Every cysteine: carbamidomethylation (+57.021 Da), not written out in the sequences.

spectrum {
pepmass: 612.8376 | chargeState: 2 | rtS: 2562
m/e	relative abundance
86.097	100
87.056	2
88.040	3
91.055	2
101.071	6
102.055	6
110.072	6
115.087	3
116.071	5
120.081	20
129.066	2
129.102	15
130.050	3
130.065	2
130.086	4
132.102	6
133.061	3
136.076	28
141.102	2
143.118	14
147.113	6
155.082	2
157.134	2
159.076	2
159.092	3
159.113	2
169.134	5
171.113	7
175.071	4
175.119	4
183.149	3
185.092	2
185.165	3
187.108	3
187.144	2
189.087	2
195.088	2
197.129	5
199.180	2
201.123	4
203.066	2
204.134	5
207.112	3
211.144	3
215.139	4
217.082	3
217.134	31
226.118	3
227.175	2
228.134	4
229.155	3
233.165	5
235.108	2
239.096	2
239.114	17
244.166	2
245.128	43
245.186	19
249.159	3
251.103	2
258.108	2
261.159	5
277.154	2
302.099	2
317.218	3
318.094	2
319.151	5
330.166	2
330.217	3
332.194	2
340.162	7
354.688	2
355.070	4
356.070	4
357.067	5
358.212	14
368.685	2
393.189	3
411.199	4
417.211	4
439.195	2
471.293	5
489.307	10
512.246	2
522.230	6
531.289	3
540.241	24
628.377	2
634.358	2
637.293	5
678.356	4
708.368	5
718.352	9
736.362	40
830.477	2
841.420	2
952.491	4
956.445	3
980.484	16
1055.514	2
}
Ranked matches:
1. THTAEPVPFLL (99%)
Mods: none; Formula: C58H89N13O16; Error: +4.6 ppm; Intensity explained: 64%; Bond coverage: 9 of 10; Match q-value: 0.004; Measured neutral mass: 1223.661 Da; Peptide ends: one end was not made by the enzyme
Marked peaks: imm L/I (86.097); internal PF (245.128); b7 (736.362); internal PF-CO (217.134); b5 (540.241); imm F (120.081); y2 (245.186); b2 (239.114); b9 (980.484); internal PFL (358.212); y4 (489.307); b7-H2O (718.352); b3 (340.162); b5-H2O (522.230); imm H (110.072); imm E (102.055); y1 (132.102); internal FL (261.159); b6++ (319.151); internal PV-CO (169.134); b6 (637.293); y4-H2O (471.293); internal PV (197.129); a7 (708.368); internal FL-CO (233.165); b8++ (417.211); b4 (411.199); a9 (952.491); b4-H2O (393.189); a5 (512.246); internal HTAE (439.195); b7++ (368.685); y2-H2O (227.175)

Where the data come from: Cells separated from substrate by centrifugation, bead-beating lysis, SDS-PAGE with each lane cut into 16 slices, in-gel trypsin digestion, C18 desalting; nanoLC-MS/MS on Q Exactive, 90 min gradient, data-dependent top-10, label-free quantification. The sample: organism: SEM1b microbial consortium (Ruminiclostridium thermocellum, Coprothermobacter proteolyticus, Methanothermobacter thermautotrophicus and others); material: cells from culture; medium: spruce cellulose medium; time: 38 h. Digestion protease: trypsin. The instrument in this experiment was Q Exactive; ions were fragmented by HCD.